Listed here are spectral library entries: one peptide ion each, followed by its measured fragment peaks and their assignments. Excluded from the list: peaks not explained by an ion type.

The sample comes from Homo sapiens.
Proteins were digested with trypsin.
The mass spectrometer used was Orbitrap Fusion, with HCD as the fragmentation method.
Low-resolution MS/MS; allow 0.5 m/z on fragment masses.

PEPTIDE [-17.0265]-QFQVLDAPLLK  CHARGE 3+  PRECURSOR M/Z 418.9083
129.08; 0.30 "y1-H2O+"
147.10; 0.31 "y1+"
187.19; 0.15 "y3++"
260.19; 0.13 "y2+"
328.35; 0.82 "y6++"
385.54; 0.06 "y7++"
498.44; 1.00 "b9++"
554.93; 0.12 "b10++"
Estimated probability: 0.99

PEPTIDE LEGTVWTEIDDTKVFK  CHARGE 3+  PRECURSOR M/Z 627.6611
129.17; 0.23 "y1-H2O+"
147.13; 0.13 "y1+"
159.07; 0.43 "W immonium"
197.12; 0.09 "y3++"
215.13; 1.00 "a2+"
243.09; 0.48 "b2+"
294.15; 0.17 "y2+"
369.15; 0.15 "y6++"
383.24; 0.07 "b4-H2O+"
393.20; 0.10 "y3+"
399.26; 0.10 "y10+++"
483.38; 0.06 "y8++"
598.60; 0.12 "y10++"
622.36; 0.13 "y5+"
691.50; 0.25 "y11++"
737.40; 0.11 "y6+"
738.29; 0.06 "y6+ M+1"
820.15; 0.25 "y14++"
852.44; 0.42 "y7+"
853.47; 0.19 "y7+ M+1"
884.51; 0.11 "y15++"
948.53; 0.05 "y8-NH3+"
965.49; 0.35 "y8+"
966.54; 0.18 "y8+ M+1"
1076.53; 0.05 "y9-H2O+"
1094.57; 0.28 "y9+"
1095.50; 0.18 "y9+ M+1"
1195.61; 0.48 "y10+"
1196.62; 0.29 "y10+ M+1"
1381.66; 0.17 "y11+"
Estimated probability: 0.99

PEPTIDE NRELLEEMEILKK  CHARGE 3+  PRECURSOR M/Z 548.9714
129.19; 0.56 "y1-H2O+"
136.13; 0.11 "b2++"
147.14; 0.20 "y1+"
243.15; 0.27 "a2+"
275.22; 0.26 "y2+"
372.24; 0.12 "a3+ or y6-H2O++"
381.38; 0.16 "y6++"
388.34; 0.29 "y3+"
400.23; 0.26 "b3+"
401.24; 0.07 "b3+ M+1"
436.94; 0.19 "y7-H2O++"
442.81; 0.07 "b7++"
485.30; 0.17 "a4+"
496.32; 0.07 "b4-NH3+"
501.43; 0.44 "y4+"
502.42; 0.10 "y4+ M+1"
513.30; 1.00 "b4+"
514.29; 0.26 "b4+ M+1"
598.38; 0.15 "a5+"
612.43; 0.10 "y5-H2O+"
626.37; 0.83 "b5+"
627.38; 0.28 "b5+ M+1"
630.46; 0.42 "y5+"
631.47; 0.15 "y5+ M+1"
755.45; 0.57 "b6+"
756.42; 0.24 "b6+ M+1"
761.45; 0.37 "y6+"
762.43; 0.17 "y6+ M+1"
884.43; 0.63 "b7+"
885.45; 0.28 "b7+ M+1"
890.51; 0.32 "y7+"
891.47; 0.16 "y7+ M+1"
1001.55; 0.08 "y8-H2O+"
1015.49; 0.08 "b8+"
1016.44; 0.04 "b8+ M+1"
1019.57; 0.22 "y8+"
1020.55; 0.11 "y8+ M+1"
1144.56; 0.12 "b9+"
1145.51; 0.07 "b9+ M+1"
1257.59; 0.04 "b10+"
Estimated probability: 0.99